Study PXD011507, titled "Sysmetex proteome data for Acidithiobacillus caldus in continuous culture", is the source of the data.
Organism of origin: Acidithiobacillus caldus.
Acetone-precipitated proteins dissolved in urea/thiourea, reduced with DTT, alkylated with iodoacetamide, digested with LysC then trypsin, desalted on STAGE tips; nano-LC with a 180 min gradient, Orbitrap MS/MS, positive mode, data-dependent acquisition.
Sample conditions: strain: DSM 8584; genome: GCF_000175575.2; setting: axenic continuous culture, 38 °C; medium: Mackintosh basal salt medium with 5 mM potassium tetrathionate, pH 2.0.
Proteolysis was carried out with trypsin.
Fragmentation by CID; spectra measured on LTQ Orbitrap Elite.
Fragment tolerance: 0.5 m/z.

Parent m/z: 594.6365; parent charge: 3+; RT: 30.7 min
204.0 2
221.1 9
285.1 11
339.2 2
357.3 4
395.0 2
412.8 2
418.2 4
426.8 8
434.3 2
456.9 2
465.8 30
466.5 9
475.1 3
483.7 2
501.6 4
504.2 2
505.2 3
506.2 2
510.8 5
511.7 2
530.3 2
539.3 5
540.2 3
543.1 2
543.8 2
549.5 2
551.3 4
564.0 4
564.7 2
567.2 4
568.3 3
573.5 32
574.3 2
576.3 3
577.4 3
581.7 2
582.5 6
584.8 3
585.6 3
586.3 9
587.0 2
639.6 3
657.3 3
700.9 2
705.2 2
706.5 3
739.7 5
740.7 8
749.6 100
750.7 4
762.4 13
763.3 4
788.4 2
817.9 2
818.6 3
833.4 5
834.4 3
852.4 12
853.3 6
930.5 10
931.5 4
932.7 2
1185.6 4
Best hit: M(ox)HPSKPSAPAGISAESAK
Posterior probability: 98%
Modifications: oxidation on M1
Elemental formula: C75H124N22O26S
Theoretical neutral mass: 1780.8778 Da
Precursor error: +5.5 ppm
Intensity explained: 53%
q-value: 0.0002
Precursor neutral mass: 1780.888 Da
Order not shown by the fragments: M1-H2, P3-S4, P6-A8, I12-S13, A14-K18
Fragment matches:
204.0 2 ?
221.1 9 ?
285.1 11 b2
339.2 2 ?
357.3 4 ?
395.0 2 ?
412.8 2 ?
418.2 4 ?
426.8 8 b8 2+ or b13 3+
434.3 2 ?
456.9 2 ?
465.8 30 y10 2+
466.5 9 ?
475.1 3 ?
483.7 2 ?
501.6 4 ?
504.2 2 ?
505.2 3 y5
506.2 2 ?
510.8 5 b10 2+
511.7 2 ?
530.3 2 ?
539.3 5 b11 2+
540.2 3 ?
543.1 2 ?
543.8 2 ?
549.5 2 ?
551.3 4 ?
564.0 4 ?
564.7 2 ?
567.2 4 ?
568.3 3 ?
573.5 32 ?
574.3 2 ?
576.3 3 ?
577.4 3 ?
581.7 2 ?
582.5 6 ?
584.8 3 ?
585.6 3 ?
586.3 9 ?
587.0 2 ?
639.6 3 ?
657.3 3 y14 2+
700.9 2 ?
705.2 2 y7
706.5 3 ?
739.7 5 ?
740.7 8 ?
749.6 100 y16 2+
750.7 4 ?
762.4 13 y8
763.3 4 ?
788.4 2 ?
817.9 2 ?
818.6 3 ?
833.4 5 y9
834.4 3 ?
852.4 12 b8
853.3 6 b8 isotope
930.5 10 y10
931.5 4 ?
932.7 2 ?
1185.6 4 y13